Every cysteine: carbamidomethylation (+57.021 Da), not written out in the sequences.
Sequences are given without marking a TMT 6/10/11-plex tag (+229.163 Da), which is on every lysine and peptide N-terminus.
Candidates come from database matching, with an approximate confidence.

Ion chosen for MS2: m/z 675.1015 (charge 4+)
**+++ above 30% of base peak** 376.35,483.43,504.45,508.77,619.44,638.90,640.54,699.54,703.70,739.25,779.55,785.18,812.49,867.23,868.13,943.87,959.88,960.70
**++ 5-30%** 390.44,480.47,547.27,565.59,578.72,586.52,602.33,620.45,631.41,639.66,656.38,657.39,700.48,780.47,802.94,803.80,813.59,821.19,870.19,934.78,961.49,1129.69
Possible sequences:
* ATLALLM(ox)GLM(ox)EAQQWCDQK - 0.99
Mods: oxidation on M7 and oxidation on M10
Elemental formula: C111[13C]8H195N27[15N]2O35S3
Precursor mass error: +1.0 ppm
Explained intensity: 72%
Bond coverage: 14 of 18
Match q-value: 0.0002
Observed mass: 2696.377 Da
Peak annotations:
y1: 376.35
y4²⁺: 390.44
b7²⁺: 480.47
y5²⁺: 483.43
y2: 504.45
y6²⁺: 547.27
b9²⁺: 565.59
b4: 586.52
y3-NH3 or y7-H2O²⁺: 602.33
y3: 619.44
y3 isotope: 620.45
b10²⁺: 638.90
b5: 699.54
b5 isotope: 700.48
b11²⁺: 703.70
b12²⁺: 739.25
y4: 779.55
y4 isotope: 780.47
y10²⁺: 785.18
b13²⁺: 802.94
b6: 812.49
b6 isotope: 813.59
b14²⁺: 867.23
y12²⁺: 870.19
y13²⁺: 943.87
b9: 1129.69

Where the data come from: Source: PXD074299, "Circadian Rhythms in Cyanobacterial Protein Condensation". Origin (species): Synechococcus elongatus PCC 7942 = FACHB-805. Conditions of this sample: strain: PCC 7942; time: dawn; extract: soluble supernatant fraction. For digestion, trypsin was used. The fragmentation method was CID, and the measurements were made on Orbitrap Fusion Lumos. Fragment tolerance: 0.5 m/z.